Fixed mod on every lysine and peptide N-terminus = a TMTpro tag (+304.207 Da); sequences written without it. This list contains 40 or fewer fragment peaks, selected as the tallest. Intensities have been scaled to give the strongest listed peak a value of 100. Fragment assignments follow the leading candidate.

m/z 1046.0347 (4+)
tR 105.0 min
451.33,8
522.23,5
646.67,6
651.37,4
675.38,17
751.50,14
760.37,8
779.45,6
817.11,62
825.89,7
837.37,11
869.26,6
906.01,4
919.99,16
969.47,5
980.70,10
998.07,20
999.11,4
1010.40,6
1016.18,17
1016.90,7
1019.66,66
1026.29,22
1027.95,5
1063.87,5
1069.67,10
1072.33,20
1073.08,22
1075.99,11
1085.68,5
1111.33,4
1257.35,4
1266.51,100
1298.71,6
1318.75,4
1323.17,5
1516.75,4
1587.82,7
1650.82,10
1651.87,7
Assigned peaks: y1 at 451.33, y2 at 522.23, y3 at 651.37, y5 at 779.45, y16^2 at 1019.66, y17^2 at 1075.99, y21^2 at 1266.51, y22^2 at 1323.17, b5 at 837.37, b11^2 at 675.38, b14 at 1650.82, b17^2 at 980.70, b18^2 at 1016.18, b19^2 at 1072.33, y21-H2O^2 at 1257.35, b14-H2O^2 at 817.11, b14 13C at 1651.87
Putative IDs:
1. NEAAM[+15.9949]PTADAGSTLPVIAIPGIM[+15.9949]EDELEQTGAEAK (90%)
Modifications: oxidation on M5 and oxidation on M23; Formula: C166[13C]14H296N40[15N]4O64S2; Theoretical neutral mass: 4180.1053 Da; Explained intensity: 65%; Cleavages seen: 11 of 34; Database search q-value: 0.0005; Protein match: A-kinase anchor protein 8 (Akap8, Q9DBR0); Taxon: Mus musculus; Observed mass: 4180.110 Da

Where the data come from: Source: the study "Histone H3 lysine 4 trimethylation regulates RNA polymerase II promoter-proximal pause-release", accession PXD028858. The sample was obtained from Mus musculus. Sample details: strain: E14 embryonic stem cells, DPY30-mAID; material: cells; extract: immunoprecipitate; mixed conditions: vehicle (DMSO) 0 h and auxin 8 h; anti-RNA polymerase II and IgG control pull-downs. Proteolytic enzyme: trypsin. Mass spectrometer: Orbitrap Fusion Lumos. Fragmentation method: CID. MS2 resolution: low (0.5 m/z tolerance).